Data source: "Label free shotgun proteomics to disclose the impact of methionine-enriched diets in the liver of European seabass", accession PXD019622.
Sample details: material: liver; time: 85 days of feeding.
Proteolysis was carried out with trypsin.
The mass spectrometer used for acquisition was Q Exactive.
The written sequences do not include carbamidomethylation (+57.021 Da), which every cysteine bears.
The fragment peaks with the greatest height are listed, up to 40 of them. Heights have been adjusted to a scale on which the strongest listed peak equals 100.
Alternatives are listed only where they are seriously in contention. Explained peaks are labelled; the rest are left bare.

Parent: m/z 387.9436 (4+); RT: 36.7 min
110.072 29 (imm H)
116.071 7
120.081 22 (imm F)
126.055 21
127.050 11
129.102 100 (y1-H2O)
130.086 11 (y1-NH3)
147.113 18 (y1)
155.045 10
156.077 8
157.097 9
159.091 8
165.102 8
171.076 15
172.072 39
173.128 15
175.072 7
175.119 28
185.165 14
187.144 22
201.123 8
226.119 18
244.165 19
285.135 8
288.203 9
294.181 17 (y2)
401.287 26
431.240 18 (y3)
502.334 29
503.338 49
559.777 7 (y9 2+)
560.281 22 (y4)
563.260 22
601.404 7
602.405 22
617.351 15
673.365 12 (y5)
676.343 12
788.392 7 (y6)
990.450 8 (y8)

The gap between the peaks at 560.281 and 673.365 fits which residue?
Spacing 113.084 -> leucine or isoleucine (L/I), residue mass 113.084.

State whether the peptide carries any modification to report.
No reportable modification.

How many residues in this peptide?
Peptide length = 13 residues.

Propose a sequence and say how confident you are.
ESTLKDSDLEHFK
Posterior probability: 0.99